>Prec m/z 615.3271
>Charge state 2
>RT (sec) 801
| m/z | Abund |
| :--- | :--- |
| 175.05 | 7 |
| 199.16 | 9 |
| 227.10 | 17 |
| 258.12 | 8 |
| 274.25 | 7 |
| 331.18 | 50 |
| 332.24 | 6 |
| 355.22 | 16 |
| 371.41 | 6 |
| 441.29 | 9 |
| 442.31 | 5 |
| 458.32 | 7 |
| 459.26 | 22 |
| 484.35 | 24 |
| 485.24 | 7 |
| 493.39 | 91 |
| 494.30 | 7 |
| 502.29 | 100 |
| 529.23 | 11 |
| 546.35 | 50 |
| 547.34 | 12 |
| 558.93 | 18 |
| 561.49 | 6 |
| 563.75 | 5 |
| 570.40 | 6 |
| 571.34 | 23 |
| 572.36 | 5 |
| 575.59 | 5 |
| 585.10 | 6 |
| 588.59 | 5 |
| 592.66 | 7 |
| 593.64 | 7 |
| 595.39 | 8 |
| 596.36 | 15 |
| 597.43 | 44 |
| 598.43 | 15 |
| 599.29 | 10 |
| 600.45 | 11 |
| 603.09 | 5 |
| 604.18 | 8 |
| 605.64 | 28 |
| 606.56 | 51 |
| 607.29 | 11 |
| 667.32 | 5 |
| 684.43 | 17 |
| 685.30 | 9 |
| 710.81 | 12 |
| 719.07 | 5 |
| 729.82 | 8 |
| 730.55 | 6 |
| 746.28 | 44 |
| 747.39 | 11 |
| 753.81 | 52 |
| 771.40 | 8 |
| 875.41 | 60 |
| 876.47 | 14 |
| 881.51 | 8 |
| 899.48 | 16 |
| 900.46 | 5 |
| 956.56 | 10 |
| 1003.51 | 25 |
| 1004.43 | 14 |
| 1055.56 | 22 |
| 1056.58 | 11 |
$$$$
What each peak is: y1 at 175.05, a2 at 199.16, b2 at 227.10, y2 at 274.25, y3 at 331.18, b3 at 355.22, y4-H2O at 441.29, y4 at 459.26, b4 at 484.35, b4 iso1 at 485.24, y9-H2O(2+) at 493.39, y9(2+) at 502.29, y5-NH3 at 529.23, y5 at 546.35, y5 iso1 at 547.34, y10(2+) at 558.93, b5-H2O at 595.39, b5-NH3 at 596.36, precursor-H2O(2+) at 606.56, precursor-NH3(2+) at 607.29, b6-NH3 at 667.32, b6 at 684.43, b6 iso1 at 685.30, y7 at 746.28, y7 iso1 at 747.39, b7 at 771.40, y8 at 875.41, y8 iso1 at 876.47, b8-H2O at 881.51, b8 at 899.48, b8 iso1 at 900.46, b9 at 956.56, y9 at 1003.51, y9 iso1 at 1004.43, b10 at 1055.56, b10 iso1 at 1056.58
Best candidate: LLQEEASQGVR, firm
Mods: none
Calculated mass: 1228.6412 Da
Mass error: -1.2 ppm
Bond coverage: 9 of 10
Protein match: Archaic Translocase of outer membrane 14 kDa subunit (Tb11.02.3310, Q385K8)
Location: 88-98
Protein's organism: Trypanosoma brucei
Precursor neutral mass: 1228.640 Da
Order not shown by the fragments: E5-A6

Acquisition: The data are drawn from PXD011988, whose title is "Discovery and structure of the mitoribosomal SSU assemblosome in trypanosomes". The sample was obtained from Trypanosoma brucei brucei TREU927. Affinity-purified small subunit assembly intermediate of the Trypanosoma brucei mitochondrial ribosome was analysed by LC-MS/MS to inventory mitoribosomal proteins and maturation factors. The inventory supported a cryo-EM structure. No comparison groups are designed. Reduction (TCEP), alkylation (iodoacetamide), Lys-C and trypsin digestion, Sep-Pak tC18 cleanup; LC-MS/MS on LTQ Orbitrap Elite, 120,000 resolution MS1, ion trap fragmentation. Conditions of this sample: strain: TREU927; material: affinity-purified mitoribosomal small subunit assembly intermediate. The peptides come from proteins digested with trypsin. Note that the instrument was LTQ Orbitrap Elite. Low-resolution MS/MS; allow 0.5 m/z on fragment masses.